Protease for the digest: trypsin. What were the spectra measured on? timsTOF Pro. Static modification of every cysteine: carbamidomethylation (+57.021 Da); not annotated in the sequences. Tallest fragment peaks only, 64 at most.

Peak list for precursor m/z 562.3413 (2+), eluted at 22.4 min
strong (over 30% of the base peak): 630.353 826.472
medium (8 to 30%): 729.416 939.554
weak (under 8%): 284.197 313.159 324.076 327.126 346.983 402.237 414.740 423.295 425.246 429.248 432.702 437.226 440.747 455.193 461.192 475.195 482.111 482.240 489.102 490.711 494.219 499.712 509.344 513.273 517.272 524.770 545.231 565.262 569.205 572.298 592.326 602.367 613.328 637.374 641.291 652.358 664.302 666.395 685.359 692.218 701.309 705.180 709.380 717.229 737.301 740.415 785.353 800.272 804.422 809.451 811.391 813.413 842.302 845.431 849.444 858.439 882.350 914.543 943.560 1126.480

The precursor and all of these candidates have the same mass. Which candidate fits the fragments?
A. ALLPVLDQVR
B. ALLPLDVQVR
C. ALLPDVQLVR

(A)
Match counts for b and y ions: 5 for A, 3 for B and 3 for C.

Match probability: 0.99
Peak annotations: 517.272 = y(4), 630.353 = y(5), 729.416 = y(6), 826.472 = y(7), 939.554 = y(8), 613.328 = y(5)-NH3, 809.451 = y(7)-NH3, 423.295 = int LLPV, 652.358 = int PVLDQV